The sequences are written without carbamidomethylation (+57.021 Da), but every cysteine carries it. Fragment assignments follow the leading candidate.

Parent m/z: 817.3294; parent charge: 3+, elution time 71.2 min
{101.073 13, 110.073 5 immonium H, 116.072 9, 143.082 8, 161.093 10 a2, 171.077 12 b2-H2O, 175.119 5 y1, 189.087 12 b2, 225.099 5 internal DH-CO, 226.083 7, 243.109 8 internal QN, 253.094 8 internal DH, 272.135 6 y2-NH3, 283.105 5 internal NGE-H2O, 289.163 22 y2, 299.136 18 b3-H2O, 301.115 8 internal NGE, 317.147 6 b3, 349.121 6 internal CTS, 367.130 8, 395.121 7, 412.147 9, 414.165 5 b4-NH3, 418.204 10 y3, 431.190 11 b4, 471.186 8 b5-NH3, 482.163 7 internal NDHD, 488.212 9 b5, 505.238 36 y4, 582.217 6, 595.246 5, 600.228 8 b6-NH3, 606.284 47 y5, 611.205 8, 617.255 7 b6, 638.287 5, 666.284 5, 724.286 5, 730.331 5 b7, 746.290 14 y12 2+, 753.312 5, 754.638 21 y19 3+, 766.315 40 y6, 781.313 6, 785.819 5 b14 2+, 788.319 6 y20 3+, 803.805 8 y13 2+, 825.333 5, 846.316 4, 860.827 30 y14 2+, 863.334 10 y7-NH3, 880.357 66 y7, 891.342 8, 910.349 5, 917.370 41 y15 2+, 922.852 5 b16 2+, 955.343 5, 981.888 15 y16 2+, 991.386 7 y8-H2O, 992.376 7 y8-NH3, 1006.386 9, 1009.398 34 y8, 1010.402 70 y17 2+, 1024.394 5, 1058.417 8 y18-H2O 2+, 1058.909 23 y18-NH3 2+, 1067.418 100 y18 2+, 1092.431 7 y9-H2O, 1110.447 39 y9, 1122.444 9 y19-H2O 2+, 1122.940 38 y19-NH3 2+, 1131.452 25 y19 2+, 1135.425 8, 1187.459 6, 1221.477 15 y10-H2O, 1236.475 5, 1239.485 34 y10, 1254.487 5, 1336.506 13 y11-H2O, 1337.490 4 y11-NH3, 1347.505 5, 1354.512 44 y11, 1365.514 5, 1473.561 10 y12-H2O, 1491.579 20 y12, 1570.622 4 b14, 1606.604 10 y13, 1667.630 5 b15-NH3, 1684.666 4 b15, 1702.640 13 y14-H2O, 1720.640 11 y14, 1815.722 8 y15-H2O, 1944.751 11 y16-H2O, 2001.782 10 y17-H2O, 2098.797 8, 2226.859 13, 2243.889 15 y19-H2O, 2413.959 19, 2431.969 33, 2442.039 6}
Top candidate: STQNGEINDHDETENCTSENR, 99%
Modifications: only the fixed ones | Elemental formula: C92H144N32O45S | Precursor mass error: -0.8 ppm | Share of listed intensity explained: 82% | Backbone bonds with an ion: 20 of 20 | Stretches of unproven order: none

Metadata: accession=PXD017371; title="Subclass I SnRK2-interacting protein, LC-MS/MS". The material is from Arabidopsis thaliana. Experimental condition: material: seedlings, GFP immunoprecipitate; extract: anti-GFP co-immunoprecipitation. Digestion: trypsin. The instrument was TripleTOF 5600.